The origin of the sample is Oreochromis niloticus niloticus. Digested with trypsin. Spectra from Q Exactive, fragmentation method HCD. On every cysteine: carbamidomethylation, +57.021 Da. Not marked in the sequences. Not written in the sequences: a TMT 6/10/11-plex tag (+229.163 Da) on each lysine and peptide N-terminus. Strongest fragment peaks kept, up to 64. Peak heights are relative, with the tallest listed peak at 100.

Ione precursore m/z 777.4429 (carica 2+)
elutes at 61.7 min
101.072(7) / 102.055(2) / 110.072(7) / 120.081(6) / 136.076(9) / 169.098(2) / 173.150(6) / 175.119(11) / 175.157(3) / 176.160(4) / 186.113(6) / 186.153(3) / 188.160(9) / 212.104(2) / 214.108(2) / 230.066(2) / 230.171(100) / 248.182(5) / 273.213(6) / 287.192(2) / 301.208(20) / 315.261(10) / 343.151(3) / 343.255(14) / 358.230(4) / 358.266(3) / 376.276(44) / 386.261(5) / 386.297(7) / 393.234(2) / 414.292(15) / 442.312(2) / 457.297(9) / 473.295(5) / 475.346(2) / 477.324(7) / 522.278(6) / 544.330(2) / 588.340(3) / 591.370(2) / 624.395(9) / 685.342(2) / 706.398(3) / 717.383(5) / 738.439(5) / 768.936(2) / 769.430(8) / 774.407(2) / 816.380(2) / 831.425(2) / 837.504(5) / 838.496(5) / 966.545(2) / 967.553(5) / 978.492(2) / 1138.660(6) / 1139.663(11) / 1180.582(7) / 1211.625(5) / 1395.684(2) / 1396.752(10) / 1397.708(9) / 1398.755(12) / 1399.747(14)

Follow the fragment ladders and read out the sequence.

Precursor: m/z 777.4429; charge: 2+; neutral mass: 1552.871 Da.

y series read C-terminus first; origin at water plus a proton (19.018):
y1 376.276: +357.258 = K(+229.16)
y2 475.346: +99.070 = V
y 837.504: +362.158 = an unassigned stretch
y 966.545: +129.041 = E
y 1211.625: +245.080 = a gap that may be M + N (this step gives no order)
Last y -> MH+ (whole peptide): 342.25 = L/I with the terminal +229.16

b series | from N-terminus | start H+ (1.007):
b1 343.255: +342.248 = L/I with the terminal +229.16
b2 457.297: +114.042 = N
b3 588.340: +131.043 = M
b4 717.383: +129.043 = E
b5 774.407: +57.024 = G
b6 831.425: +57.018 = G
b7 978.492: +147.067 = F
Spacing between the final b ion and MH+ minus water: 557.38 = an unassigned stretch

Across the two ladders, b 978.492 to the complement of y 475.346: 101.05 = T

The peptide INMEGGFTVK is the match, with a theoretical mass of 1552.869 Da. Telling L from I takes more than these masses.

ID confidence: firm, 99%
Assigned peaks:
mz,ion
230.17,cleaved tag
376.28,y1
343.26,b1
315.26,a1
457.30,b2
120.08,imm F
1211.63,y9
717.38,b4
837.50,y6
588.34,b3
358.27,y1-H2O
102.06,imm E
978.49,b7
768.94,parent-NH3++
475.35,y2
966.55,y7
774.41,b5
831.43,b6